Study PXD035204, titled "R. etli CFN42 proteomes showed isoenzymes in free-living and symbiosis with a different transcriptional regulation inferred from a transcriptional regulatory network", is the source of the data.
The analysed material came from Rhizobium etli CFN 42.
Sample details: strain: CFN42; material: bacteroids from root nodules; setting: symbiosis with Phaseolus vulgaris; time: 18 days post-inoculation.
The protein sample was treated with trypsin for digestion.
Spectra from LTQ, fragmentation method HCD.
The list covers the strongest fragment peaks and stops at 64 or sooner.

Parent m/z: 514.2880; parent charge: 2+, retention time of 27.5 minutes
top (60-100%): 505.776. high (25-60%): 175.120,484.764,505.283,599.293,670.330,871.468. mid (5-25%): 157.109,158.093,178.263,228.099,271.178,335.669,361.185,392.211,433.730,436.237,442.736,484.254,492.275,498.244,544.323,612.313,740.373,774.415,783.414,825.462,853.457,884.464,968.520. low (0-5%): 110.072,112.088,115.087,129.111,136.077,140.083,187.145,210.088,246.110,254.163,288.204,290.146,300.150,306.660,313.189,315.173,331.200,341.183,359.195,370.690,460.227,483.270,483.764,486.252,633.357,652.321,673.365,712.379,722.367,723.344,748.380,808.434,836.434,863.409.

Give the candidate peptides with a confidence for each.
RPTEQQIR
Est. probability: 0.99

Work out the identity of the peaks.
505.78,parent-NH3(2+)
871.47,y7
175.12,y1
505.28,parent-H2O(2+)
740.37,b6
157.11,y1-H2O
853.46,b7
825.46,a7
544.32,y4
436.24,y7(2+)
484.25,b4
774.42,y6
158.09,y1-NH3
271.18,y2-NH3
612.31,b5
112.09,imm. R-NH3
254.16,b2
370.69,b6(2+)
712.38,a6
723.34,b6-NH3
836.43,b7-NH3
673.37,y5
306.66,b5(2+)
288.20,y2
722.37,b6-H2O

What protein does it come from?
tRNA pseudouridine synthase B (truB, Q2KDZ7), residues 103 to 110.